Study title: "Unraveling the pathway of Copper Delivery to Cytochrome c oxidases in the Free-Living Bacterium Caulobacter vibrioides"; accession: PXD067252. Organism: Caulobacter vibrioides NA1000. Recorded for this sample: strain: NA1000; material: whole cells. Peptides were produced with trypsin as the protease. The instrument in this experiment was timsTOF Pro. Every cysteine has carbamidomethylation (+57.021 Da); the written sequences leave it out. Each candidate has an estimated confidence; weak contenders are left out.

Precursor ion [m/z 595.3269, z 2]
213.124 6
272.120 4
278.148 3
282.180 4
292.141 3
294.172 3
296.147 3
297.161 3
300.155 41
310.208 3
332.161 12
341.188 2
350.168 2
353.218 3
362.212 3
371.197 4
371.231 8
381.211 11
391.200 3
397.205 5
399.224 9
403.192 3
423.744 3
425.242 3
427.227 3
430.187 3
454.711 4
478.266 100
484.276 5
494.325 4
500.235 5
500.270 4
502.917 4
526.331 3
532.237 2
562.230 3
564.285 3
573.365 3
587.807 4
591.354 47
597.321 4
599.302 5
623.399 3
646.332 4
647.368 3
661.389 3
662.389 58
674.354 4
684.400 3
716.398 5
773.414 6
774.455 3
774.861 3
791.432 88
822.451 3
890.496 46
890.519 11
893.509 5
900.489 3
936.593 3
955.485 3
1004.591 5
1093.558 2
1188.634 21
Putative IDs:
- GELVEALPYAK, 99%
PTMs: none
Formula: C55H88N12O17
Calculated monoisotopic mass: 1188.6390 Da
Error: +0.2 ppm
Explained intensity: 69%
Bonds covered: 6 of 10
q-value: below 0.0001
Source protein: Putative acyl-CoA synthetase CCNA_01223 (CCNA_01223, A0A0H3C605)
Organism: Caulobacter vibrioides
Observed mass: 1188.639 Da
Peak annotations: 381.211 y3, 478.266 y4, 591.354 y5, 662.389 y6, 791.432 y7, 890.496 y8, 300.155 b3, 399.224 b4, 599.302 b6, 773.414 y7-H2O, 371.231 a4, 282.180 internal ALP, 332.161 internal PYA